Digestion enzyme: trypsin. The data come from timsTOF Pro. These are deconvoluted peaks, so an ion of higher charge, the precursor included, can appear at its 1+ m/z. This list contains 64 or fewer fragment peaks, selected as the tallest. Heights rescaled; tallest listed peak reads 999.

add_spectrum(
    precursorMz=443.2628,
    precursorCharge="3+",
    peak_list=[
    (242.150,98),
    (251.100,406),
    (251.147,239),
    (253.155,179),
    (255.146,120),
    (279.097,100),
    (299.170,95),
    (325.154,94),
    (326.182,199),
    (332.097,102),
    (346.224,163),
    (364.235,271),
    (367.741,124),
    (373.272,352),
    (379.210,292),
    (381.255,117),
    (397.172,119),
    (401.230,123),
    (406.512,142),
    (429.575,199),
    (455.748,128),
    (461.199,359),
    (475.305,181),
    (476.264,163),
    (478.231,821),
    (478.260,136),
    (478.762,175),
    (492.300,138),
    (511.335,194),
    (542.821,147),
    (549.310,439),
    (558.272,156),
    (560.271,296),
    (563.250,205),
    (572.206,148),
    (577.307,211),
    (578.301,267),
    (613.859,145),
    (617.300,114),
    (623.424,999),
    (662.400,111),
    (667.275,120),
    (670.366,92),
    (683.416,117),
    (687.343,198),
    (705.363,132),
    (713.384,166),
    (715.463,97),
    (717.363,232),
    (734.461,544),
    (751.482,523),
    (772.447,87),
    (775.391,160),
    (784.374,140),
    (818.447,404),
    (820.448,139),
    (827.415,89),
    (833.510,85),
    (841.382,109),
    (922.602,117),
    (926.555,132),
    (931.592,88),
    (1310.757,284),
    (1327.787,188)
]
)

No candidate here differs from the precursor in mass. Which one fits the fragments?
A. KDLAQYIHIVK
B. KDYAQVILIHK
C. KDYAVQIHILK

Answer: C

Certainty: 0.99
Peak assignments:
364.235	int. IHI
367.741	y6-NH3 2+
379.210	int. QIH
461.199	b4-NH3
478.231	b4
478.260	b8 2+
542.821	y9 2+
549.310	a5
560.271	b5-NH3
577.307	b5
623.424	y5
687.343	b6-H2O
705.363	b6
734.461	y6-NH3
751.482	y6
818.447	b7
833.510	y7-NH3
1327.787	precursor